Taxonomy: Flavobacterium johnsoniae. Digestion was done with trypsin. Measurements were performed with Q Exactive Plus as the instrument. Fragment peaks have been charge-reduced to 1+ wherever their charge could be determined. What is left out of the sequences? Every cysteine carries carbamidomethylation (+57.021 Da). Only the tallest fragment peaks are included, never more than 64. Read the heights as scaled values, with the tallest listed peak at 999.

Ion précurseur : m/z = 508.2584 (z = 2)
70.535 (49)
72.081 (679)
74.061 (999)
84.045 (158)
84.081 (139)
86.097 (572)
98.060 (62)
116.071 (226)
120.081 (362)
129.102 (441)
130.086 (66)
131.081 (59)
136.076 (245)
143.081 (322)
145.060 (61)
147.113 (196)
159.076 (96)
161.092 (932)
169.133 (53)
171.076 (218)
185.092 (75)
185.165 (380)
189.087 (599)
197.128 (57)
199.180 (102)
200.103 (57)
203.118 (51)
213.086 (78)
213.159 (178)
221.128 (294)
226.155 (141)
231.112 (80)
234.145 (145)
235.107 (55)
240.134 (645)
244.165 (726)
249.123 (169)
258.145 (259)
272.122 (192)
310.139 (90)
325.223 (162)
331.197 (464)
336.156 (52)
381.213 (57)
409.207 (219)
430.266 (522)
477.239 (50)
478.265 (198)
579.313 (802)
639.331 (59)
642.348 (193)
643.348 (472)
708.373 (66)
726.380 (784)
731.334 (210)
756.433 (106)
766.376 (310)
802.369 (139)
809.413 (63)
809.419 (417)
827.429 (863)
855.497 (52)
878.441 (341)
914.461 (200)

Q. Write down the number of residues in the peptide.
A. A total of 9 residues.

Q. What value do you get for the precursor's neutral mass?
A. With 1.00728 as the proton mass, (m/z − 1.00728) × 2 = 1014.502 Da.

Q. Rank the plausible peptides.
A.
1) TSTFTFSPK, 99%

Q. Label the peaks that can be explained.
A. [(74.06, "a1"), (161.09, "a2"), (827.43, "y7"), (579.31, "y5"), (726.38, "y6"), (244.17, "y2"), (189.09, "b2"), (331.20, "y3"), (129.10, "y1-H2O"), (809.42, "y7-H2O"), (120.08, "imm. F"), (221.13, "TF-CO internal"), (171.08, "b2-H2O"), (914.46, "y8"), (478.27, "y4"), (147.11, "y1"), (272.12, "b3-H2O"), (249.12, "TF internal"), (226.16, "y2-H2O"), (84.08, "imm. K-NH3"), (231.11, "TF-H2O internal"), (185.09, "SP internal"), (708.37, "y6-H2O"), (130.09, "y1-NH3"), (235.11, "FS internal"), (336.16, "STF internal")]

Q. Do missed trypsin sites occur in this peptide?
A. No site was missed.